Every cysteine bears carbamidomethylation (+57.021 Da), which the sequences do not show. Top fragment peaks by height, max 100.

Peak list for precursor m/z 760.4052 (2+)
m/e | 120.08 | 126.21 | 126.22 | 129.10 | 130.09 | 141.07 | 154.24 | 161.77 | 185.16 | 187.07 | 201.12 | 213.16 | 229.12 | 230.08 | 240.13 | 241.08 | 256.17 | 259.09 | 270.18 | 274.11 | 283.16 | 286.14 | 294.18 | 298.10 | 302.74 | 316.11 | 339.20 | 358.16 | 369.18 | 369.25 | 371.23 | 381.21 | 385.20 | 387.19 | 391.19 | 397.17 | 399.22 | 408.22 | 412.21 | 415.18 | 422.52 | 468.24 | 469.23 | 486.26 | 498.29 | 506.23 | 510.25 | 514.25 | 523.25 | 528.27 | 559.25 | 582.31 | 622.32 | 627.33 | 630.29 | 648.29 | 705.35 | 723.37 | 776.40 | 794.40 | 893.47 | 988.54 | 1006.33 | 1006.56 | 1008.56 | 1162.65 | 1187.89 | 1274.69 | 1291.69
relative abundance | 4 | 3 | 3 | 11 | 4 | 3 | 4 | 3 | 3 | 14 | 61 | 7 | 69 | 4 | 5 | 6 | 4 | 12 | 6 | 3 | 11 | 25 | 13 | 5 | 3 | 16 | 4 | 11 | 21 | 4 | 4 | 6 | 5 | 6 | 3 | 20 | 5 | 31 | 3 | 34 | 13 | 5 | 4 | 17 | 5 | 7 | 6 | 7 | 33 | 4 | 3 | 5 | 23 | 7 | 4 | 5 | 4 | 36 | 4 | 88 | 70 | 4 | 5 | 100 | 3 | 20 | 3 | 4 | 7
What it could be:
  VEEGVLVATVDNFK | confident
Formula: C68H110N16O23; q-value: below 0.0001; From protein: Protein disulfide-isomerase (Pdi, P54399); Order not shown by the fragments: V1-E2, F13-K14
Fragment assignments:
120.08 immonium F
129.10 y1-18
130.09 y1-17
185.16 int VL-28
187.07 int EG
201.12 a2
213.16 int VL
229.12 b2
230.08 int DN
241.08 int EE-18
259.09 int EE
270.18 int GVL
286.14 int EGV
294.18 y2
298.10 int EEG-18
316.11 int EEG
358.16 b3
369.25 int GVLV
371.23 int VATV
387.19 a4
391.19 y3-17
397.17 b4-18
399.22 int EGVL
408.22 y3
415.18 b4
486.26 a5
506.23 y4-17
514.25 b5
523.25 y4
622.32 y5
627.33 b6
705.35 y6-18
723.37 y6
776.40 y7-18
794.40 y7
893.47 y8
988.54 y9-18
1006.56 y9
1162.65 y11
1291.69 y12

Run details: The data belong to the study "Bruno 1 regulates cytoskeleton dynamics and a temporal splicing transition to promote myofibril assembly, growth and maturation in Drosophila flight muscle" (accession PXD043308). The sample originates from Drosophila melanogaster. Digest: trypsin. Fragmentation: HCD; instrument: Q Exactive HF.